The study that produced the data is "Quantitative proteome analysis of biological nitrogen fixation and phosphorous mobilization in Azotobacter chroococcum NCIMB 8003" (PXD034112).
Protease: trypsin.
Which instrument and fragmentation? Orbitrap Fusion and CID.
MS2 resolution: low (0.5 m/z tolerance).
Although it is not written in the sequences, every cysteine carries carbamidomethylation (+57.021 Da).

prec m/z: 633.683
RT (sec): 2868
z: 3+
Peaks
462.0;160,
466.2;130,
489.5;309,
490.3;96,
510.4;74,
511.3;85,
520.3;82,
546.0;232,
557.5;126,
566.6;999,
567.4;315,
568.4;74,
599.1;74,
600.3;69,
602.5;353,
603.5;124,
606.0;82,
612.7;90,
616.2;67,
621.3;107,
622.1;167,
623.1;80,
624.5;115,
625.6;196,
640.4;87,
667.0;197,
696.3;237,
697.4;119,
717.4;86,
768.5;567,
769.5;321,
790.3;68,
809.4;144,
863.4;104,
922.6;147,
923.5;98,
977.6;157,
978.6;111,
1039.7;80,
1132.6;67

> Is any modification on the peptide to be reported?
No, none to report.

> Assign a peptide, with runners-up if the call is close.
{"RLQLEQPGPALETYQR": 0.99}

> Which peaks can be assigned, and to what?
466.2 y3
696.3 y5
809.4 y6
977.6 y8
489.5 y8^2+
566.6 y10^2+
511.3 b4
640.4 b5
768.5 b6
922.6 b8
462.0 b8^2+
510.4 b9^2+
546.0 b10^2+
602.5 b11^2+
667.0 b12^2+
717.4 b13^2+
557.5 y10-H2O^2+
697.4 y5 M+1
769.5 b6 M+1
923.5 b8 M+1
978.6 y8 M+1

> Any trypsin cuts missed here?
No cut occurred after R1, so the count is 1.

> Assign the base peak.
The ion observed at m/z 566.6 is y10^2+. It represents the last 10 residues (PGPALETYQR), charge 2+.